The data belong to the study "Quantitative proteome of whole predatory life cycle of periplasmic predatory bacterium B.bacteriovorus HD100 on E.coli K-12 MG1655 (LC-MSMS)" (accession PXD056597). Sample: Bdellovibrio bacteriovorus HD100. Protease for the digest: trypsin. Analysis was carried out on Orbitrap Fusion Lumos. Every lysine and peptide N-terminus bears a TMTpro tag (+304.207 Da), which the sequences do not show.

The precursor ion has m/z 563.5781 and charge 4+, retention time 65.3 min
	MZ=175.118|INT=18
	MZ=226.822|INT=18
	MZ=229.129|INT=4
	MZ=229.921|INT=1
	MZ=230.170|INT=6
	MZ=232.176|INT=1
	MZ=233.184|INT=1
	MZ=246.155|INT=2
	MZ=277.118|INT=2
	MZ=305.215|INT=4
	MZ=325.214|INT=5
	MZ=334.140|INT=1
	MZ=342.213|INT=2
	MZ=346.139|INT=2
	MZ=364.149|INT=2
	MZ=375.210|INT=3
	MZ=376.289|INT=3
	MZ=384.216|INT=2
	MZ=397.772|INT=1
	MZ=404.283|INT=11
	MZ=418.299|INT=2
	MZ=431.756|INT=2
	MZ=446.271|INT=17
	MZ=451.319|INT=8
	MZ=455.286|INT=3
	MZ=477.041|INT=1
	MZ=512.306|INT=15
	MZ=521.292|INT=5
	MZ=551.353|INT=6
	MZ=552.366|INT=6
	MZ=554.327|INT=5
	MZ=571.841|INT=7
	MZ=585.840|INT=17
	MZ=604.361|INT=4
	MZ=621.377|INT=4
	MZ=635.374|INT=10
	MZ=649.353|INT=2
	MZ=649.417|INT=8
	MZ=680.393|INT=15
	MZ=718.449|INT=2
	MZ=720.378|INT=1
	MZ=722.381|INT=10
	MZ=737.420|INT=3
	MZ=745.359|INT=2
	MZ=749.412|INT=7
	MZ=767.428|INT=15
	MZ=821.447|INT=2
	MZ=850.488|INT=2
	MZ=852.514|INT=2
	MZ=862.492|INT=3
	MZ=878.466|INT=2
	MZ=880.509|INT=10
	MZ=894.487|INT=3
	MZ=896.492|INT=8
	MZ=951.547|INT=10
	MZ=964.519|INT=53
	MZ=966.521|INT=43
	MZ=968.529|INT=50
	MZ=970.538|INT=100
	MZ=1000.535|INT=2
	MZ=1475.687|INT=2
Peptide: GKDNFVFGEPTK - 90%
Elemental formula: C85[13C]21H166N18[15N]6O28 | Error: +0.1 ppm | Matched intensity: 15% | Neutral mass: 2250.283 Da | Stretches of unproven order: G1-K2, F7-G8
Marked peaks:
- intact tag, 305.215
- y3^2+, 325.214
- b2^2+, 397.772
- y1, 451.319
- b3^2+, 455.286
- b4^2+, 512.306
- y2, 552.366
- b5^2+, 585.840
- b6^2+, 635.374
- y3, 649.417
- y10-H2O^2+, 720.378
- b8^2+, 737.420
Apparently also in the isolation window: VFESLAR [z=2] - y1 175.118, y2 246.155, y4 446.271, b2 551.353, b3 680.393, y6 722.381, b4 767.428, b5 880.509, b6 951.547